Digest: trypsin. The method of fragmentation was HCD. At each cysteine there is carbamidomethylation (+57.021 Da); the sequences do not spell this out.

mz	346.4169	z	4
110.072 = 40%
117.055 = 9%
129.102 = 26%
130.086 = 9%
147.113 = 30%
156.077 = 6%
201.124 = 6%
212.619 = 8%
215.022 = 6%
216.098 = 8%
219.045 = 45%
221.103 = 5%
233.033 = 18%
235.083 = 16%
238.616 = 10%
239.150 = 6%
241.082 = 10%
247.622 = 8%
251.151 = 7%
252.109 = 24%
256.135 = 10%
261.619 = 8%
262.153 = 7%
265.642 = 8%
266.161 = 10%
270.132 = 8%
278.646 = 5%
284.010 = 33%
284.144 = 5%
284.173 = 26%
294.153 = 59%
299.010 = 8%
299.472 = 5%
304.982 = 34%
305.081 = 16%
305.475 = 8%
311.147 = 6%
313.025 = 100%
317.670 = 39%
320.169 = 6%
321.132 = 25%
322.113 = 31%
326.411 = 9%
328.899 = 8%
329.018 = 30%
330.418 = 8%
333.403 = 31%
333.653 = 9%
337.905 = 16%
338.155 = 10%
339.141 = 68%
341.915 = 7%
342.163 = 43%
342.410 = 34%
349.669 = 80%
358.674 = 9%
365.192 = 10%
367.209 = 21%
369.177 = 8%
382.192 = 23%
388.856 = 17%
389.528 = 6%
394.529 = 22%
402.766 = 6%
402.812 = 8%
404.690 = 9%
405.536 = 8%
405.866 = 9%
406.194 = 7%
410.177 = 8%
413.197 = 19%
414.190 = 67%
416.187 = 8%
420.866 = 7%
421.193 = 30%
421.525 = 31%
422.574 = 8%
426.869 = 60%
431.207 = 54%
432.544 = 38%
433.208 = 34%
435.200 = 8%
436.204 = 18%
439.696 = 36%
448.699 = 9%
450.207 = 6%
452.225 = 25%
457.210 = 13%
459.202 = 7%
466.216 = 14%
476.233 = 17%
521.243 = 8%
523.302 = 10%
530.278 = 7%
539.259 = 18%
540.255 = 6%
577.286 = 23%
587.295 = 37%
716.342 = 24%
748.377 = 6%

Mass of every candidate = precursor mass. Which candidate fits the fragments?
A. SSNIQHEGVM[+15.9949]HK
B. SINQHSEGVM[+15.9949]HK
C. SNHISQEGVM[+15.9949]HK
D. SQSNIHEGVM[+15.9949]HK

The answer is C, SNHISQEGVM[+15.9949]HK.

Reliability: very strong, 99%
Peak assignments:
m/z 349.669: y6-H2O^2
m/z 339.141: b3
m/z 414.190: y7-NH3^2
m/z 294.153: y5^2
m/z 431.207: y3
m/z 342.163: p-NH3^4
m/z 110.072: Imm-H
m/z 432.544: y11^3
m/z 587.295: y5
m/z 322.113: b3-NH3
m/z 147.113: y1
m/z 284.173: y2
m/z 129.102: y1-H2O
m/z 452.225: b4
m/z 321.132: b3-H2O
m/z 252.109: NH internal
m/z 716.342: y6
m/z 394.529: y10^3
m/z 367.209: y3-CH4SO
m/z 413.197: y3-H2O
m/z 539.259: b5
m/z 466.216: y8^2
m/z 457.210: y8-H2O^2
m/z 266.161: y2-H2O
m/z 523.302: y5-CH4SO
m/z 365.192: NHI internal
m/z 130.086: y1-NH3
m/z 358.674: y6^2
m/z 265.642: y4^2
m/z 270.132: b5^2
m/z 330.418: p-CH4SO^4
m/z 216.098: SQ internal
m/z 435.200: b4-NH3
m/z 521.243: b5-H2O
m/z 261.619: b5-NH3^2
m/z 530.278: y4
m/z 262.153: y5-CH4SO^2
m/z 341.915: p-H2O^4
m/z 251.151: HI internal
m/z 311.147: y8^3
m/z 201.124: IS internal